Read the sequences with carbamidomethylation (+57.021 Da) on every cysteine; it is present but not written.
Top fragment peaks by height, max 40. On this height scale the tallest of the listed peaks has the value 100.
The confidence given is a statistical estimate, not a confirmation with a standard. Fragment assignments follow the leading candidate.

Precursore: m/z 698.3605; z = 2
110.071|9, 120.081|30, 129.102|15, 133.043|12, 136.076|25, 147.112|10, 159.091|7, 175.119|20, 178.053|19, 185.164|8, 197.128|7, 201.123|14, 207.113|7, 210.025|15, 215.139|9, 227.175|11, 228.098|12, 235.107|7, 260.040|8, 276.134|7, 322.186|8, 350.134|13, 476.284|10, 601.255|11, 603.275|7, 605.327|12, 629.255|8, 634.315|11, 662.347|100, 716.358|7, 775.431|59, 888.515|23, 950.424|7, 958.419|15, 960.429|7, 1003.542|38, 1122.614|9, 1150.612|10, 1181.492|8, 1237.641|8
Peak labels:
662.347  y6+
775.431  y7+
1003.542  y9+
120.081  Imm-F
888.515  y8+
175.119  y1+
350.134  internal SFD
228.098  b3-H2O+
605.327  y5+
227.175  internal LI
476.284  y4+
1150.612  y10+
215.139  internal TI
1237.641  y11+
603.275  b6-H2O+
207.113  internal SF-CO
235.107  internal SF
197.128  internal TI-H2O
716.358  b7-H2O+
Match: GTSFDLIGESTIR (prob. 0.99)
Molecular formula: C60H98N16O22
Theoretical neutral mass: 1394.7042 Da
Share of listed intensity explained: 63%
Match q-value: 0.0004
Neutral mass: 1394.706 Da

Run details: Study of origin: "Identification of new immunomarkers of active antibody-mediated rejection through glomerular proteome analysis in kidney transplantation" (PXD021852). The sample comes from Homo sapiens. The sample: material: laser-microdissected glomeruli from FFPE kidney allograft biopsy. The proteins were cleaved with trypsin. The spectra were recorded on Orbitrap Fusion Lumos.